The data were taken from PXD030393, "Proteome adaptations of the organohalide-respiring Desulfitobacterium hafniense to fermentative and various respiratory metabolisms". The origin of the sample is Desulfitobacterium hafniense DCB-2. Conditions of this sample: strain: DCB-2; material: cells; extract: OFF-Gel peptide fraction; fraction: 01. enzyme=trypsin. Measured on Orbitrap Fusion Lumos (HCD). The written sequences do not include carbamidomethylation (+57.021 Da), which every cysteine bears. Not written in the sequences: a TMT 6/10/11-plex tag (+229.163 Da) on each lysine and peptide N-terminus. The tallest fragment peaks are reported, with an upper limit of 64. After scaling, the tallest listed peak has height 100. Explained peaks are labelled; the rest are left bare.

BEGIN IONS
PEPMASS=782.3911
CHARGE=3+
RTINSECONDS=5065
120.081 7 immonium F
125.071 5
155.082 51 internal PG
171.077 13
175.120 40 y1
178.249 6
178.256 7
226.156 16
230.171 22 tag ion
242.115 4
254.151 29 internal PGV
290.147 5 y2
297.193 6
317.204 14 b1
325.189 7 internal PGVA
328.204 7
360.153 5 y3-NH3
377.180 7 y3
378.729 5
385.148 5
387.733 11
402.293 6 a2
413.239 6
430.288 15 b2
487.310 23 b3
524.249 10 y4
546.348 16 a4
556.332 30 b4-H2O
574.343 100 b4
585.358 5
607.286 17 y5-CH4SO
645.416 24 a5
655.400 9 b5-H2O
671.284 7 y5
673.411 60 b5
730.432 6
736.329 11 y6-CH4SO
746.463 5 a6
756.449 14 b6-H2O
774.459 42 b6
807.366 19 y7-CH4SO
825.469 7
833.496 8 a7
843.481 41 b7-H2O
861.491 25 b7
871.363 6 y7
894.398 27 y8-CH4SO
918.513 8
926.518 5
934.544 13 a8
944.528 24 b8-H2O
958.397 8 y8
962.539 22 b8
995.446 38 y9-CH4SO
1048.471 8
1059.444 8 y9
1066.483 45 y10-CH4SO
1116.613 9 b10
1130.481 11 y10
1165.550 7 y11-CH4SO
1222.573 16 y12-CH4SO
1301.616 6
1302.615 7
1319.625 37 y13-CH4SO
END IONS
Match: SLGSVTSTPGVATSAEM[Oxidation]FSDR
Match confidence: 99%
Molecular formula: C95[13C]4H162N25[15N]O37S
Theoretical neutral mass: 2344.1419 Da
Explained intensity: 87%
Backbone bonds with an ion: 18 of 20
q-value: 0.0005
Protein: Extracellular ligand-binding receptor (Dhaf_4926, B8G0I4)
Residues: 114-134
Species: Desulfitobacterium hafniense
Order not fixed by the main ion series: P9-G10, A15-E16